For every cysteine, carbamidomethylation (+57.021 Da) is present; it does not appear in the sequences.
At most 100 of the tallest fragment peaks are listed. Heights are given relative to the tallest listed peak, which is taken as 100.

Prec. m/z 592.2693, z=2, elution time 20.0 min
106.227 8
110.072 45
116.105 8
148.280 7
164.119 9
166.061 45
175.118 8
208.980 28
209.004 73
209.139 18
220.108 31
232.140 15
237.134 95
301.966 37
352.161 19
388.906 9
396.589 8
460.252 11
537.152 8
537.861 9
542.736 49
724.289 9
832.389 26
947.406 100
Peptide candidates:
  VHDEQDVEGR (near certain)
Intensity explained: 55%
Bond coverage: 6 of 9
Stretches of unproven order: E4-D6, V7-E8
Fragment matches:
immonium H 110.07
y1 175.12
a2 209.14
y2 232.14
b2 237.13
b3 352.16
y4 460.25
y9^2 542.74
b6 724.29
y8 947.41

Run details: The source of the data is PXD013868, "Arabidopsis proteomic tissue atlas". Sample from Arabidopsis thaliana. Sample details: strain: Columbia-0; genotype: wild type. Proteolysis was carried out with trypsin. Instrument = Q Exactive HF; fragmentation = HCD.